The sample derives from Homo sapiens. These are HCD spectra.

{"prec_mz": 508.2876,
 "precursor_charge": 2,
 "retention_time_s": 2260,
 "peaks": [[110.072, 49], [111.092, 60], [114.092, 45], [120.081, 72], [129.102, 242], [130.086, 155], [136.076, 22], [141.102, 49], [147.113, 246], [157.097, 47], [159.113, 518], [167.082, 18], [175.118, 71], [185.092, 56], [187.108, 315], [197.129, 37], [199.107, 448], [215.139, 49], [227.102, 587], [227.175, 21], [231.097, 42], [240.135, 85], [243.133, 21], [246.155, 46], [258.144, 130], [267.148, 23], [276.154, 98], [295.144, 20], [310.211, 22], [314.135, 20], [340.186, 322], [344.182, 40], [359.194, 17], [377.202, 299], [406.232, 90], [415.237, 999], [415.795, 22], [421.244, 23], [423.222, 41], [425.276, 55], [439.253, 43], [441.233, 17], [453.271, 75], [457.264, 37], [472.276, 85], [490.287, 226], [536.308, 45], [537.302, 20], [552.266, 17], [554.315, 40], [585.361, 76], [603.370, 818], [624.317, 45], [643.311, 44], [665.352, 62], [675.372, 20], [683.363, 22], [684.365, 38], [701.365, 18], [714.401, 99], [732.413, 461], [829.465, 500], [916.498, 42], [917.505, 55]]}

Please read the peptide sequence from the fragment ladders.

Taking the precursor at m/z 508.2876 with its charge of 2+, we get a neutral mass of 1014.561 Da.

Beginning at water plus a proton (19.018), read the y ions from the C-terminus:
y1 147.113: +128.095 = K
y2 276.154: +129.041 = E
y3 377.202: +101.048 = T
y4 490.287: +113.085 = L/I
y5 603.370: +113.083 = L/I
y6 732.413: +129.043 = E
y7 829.465: +97.052 = P
y8 916.498: +87.033 = S
Subtract the last y ion from the whole peptide (MH+): 99.07 = V

The peptide that matches is VSPELLTEK, with a calculated mass of 1014.560 Da. The masses do not tell L from I, so that choice is not read from the ladders.

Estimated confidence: 99%
Explained peaks: [(129.10, "y1-H2O"), (130.09, "y1-NH3"), (147.11, "y1"), (157.10, "int(SP-CO)"), (159.11, "a2"), (167.08, "int(SP-H2O)"), (185.09, "int(SP)"), (187.11, "b2"), (197.13, "int(LT-H2O)"), (199.11, "int(PE-CO)"), (215.14, "int(LT)"), (227.10, "int(PE)"), (227.18, "int(LL)"), (231.10, "int(TE)"), (243.13, "int(EL)"), (258.14, "y2-H2O"), (276.15, "y2"), (314.14, "int(SPE)"), (340.19, "int(PEL)"), (344.18, "int(LTE)"), (359.19, "y3-H2O"), (377.20, "y3"), (406.23, "y7-H2O++"), (415.24, "y7++"), (453.27, "int(PELL)"), (457.26, "int(ELLT)"), (472.28, "y4-H2O"), (490.29, "y4"), (554.32, "int(PELLT)"), (585.36, "y5-H2O"), (603.37, "y5"), (683.36, "int(PELLTE)"), (714.40, "y6-H2O"), (732.41, "y6"), (829.47, "y7"), (916.50, "y8")]